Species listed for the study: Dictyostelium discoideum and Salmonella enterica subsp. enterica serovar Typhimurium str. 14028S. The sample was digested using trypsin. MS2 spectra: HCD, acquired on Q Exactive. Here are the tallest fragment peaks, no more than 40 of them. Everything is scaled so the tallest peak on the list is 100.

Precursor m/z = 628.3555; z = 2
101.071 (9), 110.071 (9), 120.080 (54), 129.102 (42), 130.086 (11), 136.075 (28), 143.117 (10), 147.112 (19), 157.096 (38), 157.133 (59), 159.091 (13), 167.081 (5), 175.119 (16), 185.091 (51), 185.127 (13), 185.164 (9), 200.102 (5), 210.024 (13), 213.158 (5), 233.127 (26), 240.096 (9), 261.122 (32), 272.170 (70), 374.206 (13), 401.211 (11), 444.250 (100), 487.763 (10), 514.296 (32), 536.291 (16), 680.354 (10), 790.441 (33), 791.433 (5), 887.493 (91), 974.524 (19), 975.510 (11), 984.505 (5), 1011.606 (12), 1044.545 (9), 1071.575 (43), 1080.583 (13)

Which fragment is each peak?
175.119	y1
272.170	y2
401.211	y3
514.296	y4
790.441	y6
887.493	y7
444.250	y7++
974.524	y8
487.763	y8++
1071.575	y9
536.291	y9++
185.127	b2
157.133	a2
157.096	int(PS-CO)
167.081	int(PS-H2O)
185.091	int(PS)
233.127	int(PY-CO)
261.122	int(PY)
374.206	int(PYL)
136.075	Imm-Y

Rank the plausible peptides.
1. AIPSPYLLEPR, confident, 99%

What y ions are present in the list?
y1, y2, y3, y4, y6, y7, y8 and y9.

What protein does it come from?
PH domain-containing protein DDB_G0267786 (DDB_G0267786, Q55G75, Dictyostelium discoideum), residues 42 to 52.